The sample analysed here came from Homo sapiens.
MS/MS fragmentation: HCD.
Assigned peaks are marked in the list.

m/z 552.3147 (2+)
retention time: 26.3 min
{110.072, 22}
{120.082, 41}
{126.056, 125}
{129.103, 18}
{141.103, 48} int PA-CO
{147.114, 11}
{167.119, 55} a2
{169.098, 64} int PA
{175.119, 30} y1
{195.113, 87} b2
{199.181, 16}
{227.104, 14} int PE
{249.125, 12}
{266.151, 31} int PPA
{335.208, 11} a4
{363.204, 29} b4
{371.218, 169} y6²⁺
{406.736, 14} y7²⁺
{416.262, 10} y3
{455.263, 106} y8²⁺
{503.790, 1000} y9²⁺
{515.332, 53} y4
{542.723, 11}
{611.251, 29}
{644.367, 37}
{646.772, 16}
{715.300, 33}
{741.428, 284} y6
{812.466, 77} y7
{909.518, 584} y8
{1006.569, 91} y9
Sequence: PPPAPEVQIR
Conf.: very strong
Share of listed intensity explained: 88% | Backbone bonds with an ion: 7 of 9 | Protein match: BRISC and BRCA1-A complex member 1 (BABAM1, Q9NWV8) | Location: 76-85 | Taxon: Homo sapiens | Order taken from the database: P5-E6, Q8-I9